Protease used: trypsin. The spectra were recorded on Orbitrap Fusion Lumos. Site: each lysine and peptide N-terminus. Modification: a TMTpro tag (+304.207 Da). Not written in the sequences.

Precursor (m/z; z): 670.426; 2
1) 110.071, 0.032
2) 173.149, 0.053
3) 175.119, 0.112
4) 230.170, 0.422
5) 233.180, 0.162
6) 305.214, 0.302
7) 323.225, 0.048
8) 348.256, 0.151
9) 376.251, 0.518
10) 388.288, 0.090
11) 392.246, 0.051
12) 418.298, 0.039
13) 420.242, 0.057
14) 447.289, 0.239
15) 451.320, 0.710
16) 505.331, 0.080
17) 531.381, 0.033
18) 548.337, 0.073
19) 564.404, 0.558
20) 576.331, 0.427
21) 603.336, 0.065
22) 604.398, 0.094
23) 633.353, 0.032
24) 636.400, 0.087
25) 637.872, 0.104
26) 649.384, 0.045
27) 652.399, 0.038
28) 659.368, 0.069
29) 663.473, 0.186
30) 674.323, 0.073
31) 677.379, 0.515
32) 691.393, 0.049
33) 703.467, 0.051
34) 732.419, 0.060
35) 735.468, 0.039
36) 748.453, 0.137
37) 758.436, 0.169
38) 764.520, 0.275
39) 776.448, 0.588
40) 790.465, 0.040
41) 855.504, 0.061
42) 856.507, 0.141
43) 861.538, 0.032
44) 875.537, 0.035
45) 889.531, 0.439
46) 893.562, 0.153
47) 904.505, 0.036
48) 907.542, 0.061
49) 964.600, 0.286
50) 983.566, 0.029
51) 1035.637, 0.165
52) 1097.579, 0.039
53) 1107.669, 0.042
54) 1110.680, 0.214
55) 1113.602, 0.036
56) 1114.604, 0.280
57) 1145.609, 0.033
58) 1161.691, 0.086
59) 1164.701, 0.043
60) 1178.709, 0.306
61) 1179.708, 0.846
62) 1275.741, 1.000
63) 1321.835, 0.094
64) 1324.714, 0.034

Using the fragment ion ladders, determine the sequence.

The precursor at m/z 670.426, charge 2+, has a neutral mass of 1338.837 Da.

y ions: C-terminus first, starting mass water plus a proton (19.018):
y1 451.320: +432.302 = K(+304.21)
y2 564.404: +113.084 = L/I
y3 663.473: +99.069 = V
y4 764.520: +101.047 = T
y5 893.562: +129.042 = E
y6 964.600: +71.038 = A
Whole peptide (MH+) minus the last y ion: 375.24 = A with the terminal +304.21

b ions: N-terminus first, starting mass one proton (1.007):
b1 376.251: +375.244 = A with the terminal +304.21
b2 447.289: +71.038 = A
b3 576.331: +129.042 = E
b4 677.379: +101.048 = T
b5 776.448: +99.069 = V
b6 889.531: +113.083 = L/I
Mass difference, last b ion to MH+ minus H2O: 432.30 = K(+304.21)

Sequence matched: AAETVLK (theoretical mass 1338.837 Da). Telling L from I takes more than these masses.

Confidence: 99%
Fragment annotation:
- 451.320: y1
- 776.448: b5
- 564.404: y2
- 376.251: b1
- 677.379: b4
- 889.531: b6
- 576.331: b3
- 305.214: whole tag
- 964.600: y6
- 764.520: y4
- 447.289: b2
- 663.473: y3
- 758.436: b5-18
- 893.562: y5
- 348.256: a1
- 748.453: a5
- 548.337: a3
- 659.368: b4-18
- 649.384: a4
- 861.538: a6